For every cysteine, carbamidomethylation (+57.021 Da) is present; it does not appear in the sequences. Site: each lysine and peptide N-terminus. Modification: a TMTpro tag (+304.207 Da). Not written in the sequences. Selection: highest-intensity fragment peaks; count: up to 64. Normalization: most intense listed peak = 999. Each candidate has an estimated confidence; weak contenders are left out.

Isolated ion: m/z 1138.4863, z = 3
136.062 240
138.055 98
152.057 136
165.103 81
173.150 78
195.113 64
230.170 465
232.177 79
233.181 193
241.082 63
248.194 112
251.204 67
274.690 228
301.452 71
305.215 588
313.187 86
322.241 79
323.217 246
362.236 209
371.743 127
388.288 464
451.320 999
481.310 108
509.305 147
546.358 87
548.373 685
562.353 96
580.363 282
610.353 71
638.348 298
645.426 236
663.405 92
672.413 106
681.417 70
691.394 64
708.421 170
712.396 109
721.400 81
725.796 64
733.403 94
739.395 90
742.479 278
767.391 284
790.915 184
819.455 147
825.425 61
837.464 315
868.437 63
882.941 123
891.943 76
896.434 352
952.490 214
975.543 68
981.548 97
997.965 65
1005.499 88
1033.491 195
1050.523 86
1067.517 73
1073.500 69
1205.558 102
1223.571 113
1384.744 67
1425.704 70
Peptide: GFEEEHKDS(ph)DDDSS(ph)DDEQEK
Assignment confidence: about even
Other contenders: GFEEEHKDS(ph)DDDS(ph)SDDEQEK (about even)
The site of the modification is ambiguous.
Protein: Splicing factor 3B subunit 2 (Sf3b2, Q3UJB0); Location: 406-425
Marked peaks (first sequence): cleaved tag (305.215) | b1 (362.236) | y1 (451.320) | a2 (481.310) | b2 (509.305) | y2-H2O (562.353) | y2 (580.363) | a3 (610.353) | b3 (638.348) | y3-NH3 (691.394) | y3 (708.421) | b7(2+) (733.403) | a4 (739.395) | b4 (767.391) | b8(2+) (790.915) | y4-H2O (819.455) | b9-H3PO4(2+) (825.425) | y4 (837.464) | a5 (868.437) | b10-H3PO4(2+) (882.941) | b5 (896.434) | y5 (952.490) | b12-H3PO4(2+) (997.965) | a6 (1005.499) | b6 (1033.491) | y6 (1067.517) | y8-H3PO4 (1223.571)

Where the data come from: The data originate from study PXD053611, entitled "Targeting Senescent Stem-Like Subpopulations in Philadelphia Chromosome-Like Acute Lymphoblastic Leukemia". Sample organism: Mus musculus. Sample details: run type: fraction series; material: leukemia cells from xenograft; health: CRLF2-rearranged Ph-like B-cell acute lymphoblastic leukemia; treatment: ruxolitinib in vivo; extract: TiO2 phosphopeptide enrichment; mixed channels: ruxolitinib 0, 3, 7, 28, 56 days in two xenograft models; fraction: 8. Digestion of the proteins employed trypsin. The fragmentation method was HCD, and the measurements were made on Q Exactive HF.